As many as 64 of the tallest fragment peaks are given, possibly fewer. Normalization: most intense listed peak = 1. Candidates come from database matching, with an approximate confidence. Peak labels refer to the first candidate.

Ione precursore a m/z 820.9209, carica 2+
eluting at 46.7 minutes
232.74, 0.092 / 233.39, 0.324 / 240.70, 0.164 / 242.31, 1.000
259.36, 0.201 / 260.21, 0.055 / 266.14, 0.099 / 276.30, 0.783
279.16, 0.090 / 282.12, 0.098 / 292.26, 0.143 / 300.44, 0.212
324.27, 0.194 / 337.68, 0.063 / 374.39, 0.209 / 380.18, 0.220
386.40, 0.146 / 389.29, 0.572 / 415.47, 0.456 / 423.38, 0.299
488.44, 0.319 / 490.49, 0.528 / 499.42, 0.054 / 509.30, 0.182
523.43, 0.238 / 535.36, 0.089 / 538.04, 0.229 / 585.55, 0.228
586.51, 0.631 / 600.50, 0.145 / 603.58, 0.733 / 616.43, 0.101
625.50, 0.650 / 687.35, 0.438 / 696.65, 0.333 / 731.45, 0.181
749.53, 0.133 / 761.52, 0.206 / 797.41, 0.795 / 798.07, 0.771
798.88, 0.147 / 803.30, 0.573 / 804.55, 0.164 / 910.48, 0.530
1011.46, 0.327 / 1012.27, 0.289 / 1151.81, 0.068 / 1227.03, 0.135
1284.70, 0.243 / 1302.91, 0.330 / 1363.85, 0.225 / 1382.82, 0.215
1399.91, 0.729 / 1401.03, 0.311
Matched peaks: [(242.31, "b2"), (259.36, "y2-NH3"), (276.30, "y2"), (423.38, "y3"), (625.50, "y5"), (696.65, "y6"), (731.45, "b6"), (797.41, "y7"), (910.48, "y8"), (1011.46, "y9"), (1284.70, "y11-H2O"), (1302.91, "y11"), (1382.82, "y12-NH3"), (1399.91, "y12"), (1401.03, "y12 isotope")]
Peptide: LQPYQTITASDFTR
P(correct): 0.99
Chemical formula: C73H113N19O24 | Precursor mass error: +4.1 ppm | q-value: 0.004 | Source protein: Luteinizing hormone beta (Lhb, A0A571BEL8) | Protein positions: 191-204 | Precursor neutral mass: 1639.827 Da

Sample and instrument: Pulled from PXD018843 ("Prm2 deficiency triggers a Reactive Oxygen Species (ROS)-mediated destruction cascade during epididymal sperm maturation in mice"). Derived from Mus musculus. Protease used: trypsin. Setup: LTQ Orbitrap Elite, CID. Fragment m/z values are accurate only to about 0.5.